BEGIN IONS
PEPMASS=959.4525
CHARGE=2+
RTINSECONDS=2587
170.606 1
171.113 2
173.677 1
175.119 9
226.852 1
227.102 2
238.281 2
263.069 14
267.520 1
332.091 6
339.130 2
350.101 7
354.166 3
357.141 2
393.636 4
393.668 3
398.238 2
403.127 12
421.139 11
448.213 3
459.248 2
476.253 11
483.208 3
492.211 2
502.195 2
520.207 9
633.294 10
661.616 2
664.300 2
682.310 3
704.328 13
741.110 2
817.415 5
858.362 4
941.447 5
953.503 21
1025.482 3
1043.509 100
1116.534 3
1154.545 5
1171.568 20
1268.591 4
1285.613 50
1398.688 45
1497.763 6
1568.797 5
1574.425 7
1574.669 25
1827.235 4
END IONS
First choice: M[+15.9949]DSAVLNQPELAGQSADR [0.99]
Formula: C77H128N24O31S
Share of listed intensity explained: 76%
Observed mass: 1916.890 Da
Residues whose order the peaks leave open: M1-D2, P9-E10, G13-Q14, S15-D17
Fragment annotation:
ion	m/z
internal-AV	171.113
y1	175.119
internal-PE	227.102
b2	263.069
b3-18	332.091
b3	350.101
b4-64	357.141
internal-AVLN	398.238
b4-18	403.127
b4	421.139
y4	448.213
a5	492.211
b5-18	502.195
b5	520.207
b6	633.294
y7	704.328
y8	817.415
b8-17	858.362
y10	1043.509
y11-17	1154.545
y11	1171.568
b12-17	1268.591
b12	1285.613
y13	1398.688
y14	1497.763
y15	1568.797

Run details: The sample derives from Schistosoma mansoni. Enzyme: trypsin. The spectra were recorded on Q Exactive HF.